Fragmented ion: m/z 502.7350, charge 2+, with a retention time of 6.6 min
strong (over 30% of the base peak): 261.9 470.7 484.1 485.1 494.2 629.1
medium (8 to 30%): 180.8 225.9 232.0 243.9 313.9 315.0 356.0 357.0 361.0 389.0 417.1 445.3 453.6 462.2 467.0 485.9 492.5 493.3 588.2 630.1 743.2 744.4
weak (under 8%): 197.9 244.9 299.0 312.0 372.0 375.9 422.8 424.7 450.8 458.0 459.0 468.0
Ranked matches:
1. NM[Oxidation]NPDGKGR - 99%
Calculated monoisotopic mass: 1003.4505 Da
Mass error: +4.9 ppm
Cleavages seen: 4 of 8
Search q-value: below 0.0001
From protein: Large ribosomal subunit assembly factor BipA (bipA, P0A3B3)
Position in protein: 428-436
Measured neutral mass: 1003.455 Da
Order not shown by the fragments: N1-M2, P4-D5, G6-K7, G8-R9
Matched peaks: 232.0 y2 | 243.9 b2-H2O | 261.9 b2 | 315.0 y6++ | 372.0 y7++ | 375.9 b3 | 417.1 y4 | 629.1 y6 | 630.1 y6 isotope | 743.2 y7 | 744.4 y7 isotope

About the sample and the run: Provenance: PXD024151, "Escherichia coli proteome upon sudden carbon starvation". Sample organism: Escherichia coli. Experimental condition: material: cells. The protease here was trypsin. Instrument: LTQ Orbitrap Elite (fragmentation by CID). Fragment masses are of low resolution, good to about 0.5 m/z.